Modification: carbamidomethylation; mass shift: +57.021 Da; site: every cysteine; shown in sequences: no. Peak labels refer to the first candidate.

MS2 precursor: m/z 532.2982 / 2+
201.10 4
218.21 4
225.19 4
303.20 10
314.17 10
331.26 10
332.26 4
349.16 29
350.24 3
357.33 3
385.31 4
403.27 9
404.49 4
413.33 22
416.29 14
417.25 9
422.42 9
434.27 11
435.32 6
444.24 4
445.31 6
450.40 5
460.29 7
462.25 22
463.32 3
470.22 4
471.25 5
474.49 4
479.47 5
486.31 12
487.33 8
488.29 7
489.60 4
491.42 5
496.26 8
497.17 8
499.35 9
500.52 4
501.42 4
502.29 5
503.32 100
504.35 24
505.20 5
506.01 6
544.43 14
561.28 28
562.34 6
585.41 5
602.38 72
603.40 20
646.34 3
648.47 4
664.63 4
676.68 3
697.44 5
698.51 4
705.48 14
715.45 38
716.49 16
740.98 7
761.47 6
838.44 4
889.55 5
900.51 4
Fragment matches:
303.20 y2+
331.26 b3-H2O+
349.16 b3+
350.24 b3+ iso1
413.33 y7-H2O++
416.29 y3+
422.42 y7++
434.27 a4+
444.24 b4-H2O+
445.31 b4-NH3+
462.25 b4+
463.32 b4+ iso1
486.31 y4-NH3+
503.32 y4+
504.35 y4+ iso1
561.28 b5+
562.34 b5+ iso1
585.41 y5-NH3+
602.38 y5+
603.40 y5+ iso1
648.47 b6+
697.44 y6-H2O+
715.45 y6+
716.49 y6+ iso1
761.47 b7+
889.55 b8+
900.51 y8+
Peptide call: YGQLVSLQR
How sure: confident, 99%
Elemental formula: C47H78N14O14 | Precursor mass error: -0.3 ppm | Matched intensity: 69% | Bond coverage: 8 of 8 | Measured neutral mass: 1062.582 Da

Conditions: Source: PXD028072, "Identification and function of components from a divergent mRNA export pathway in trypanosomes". Source species: Trypanosoma cruzi Dm28c. Recorded for this sample: strain: Dm28c; genotype: wild type. Protease used: trypsin. Data acquired on LTQ Orbitrap XL ETD. Fragment masses are of low resolution, good to about 0.5 m/z.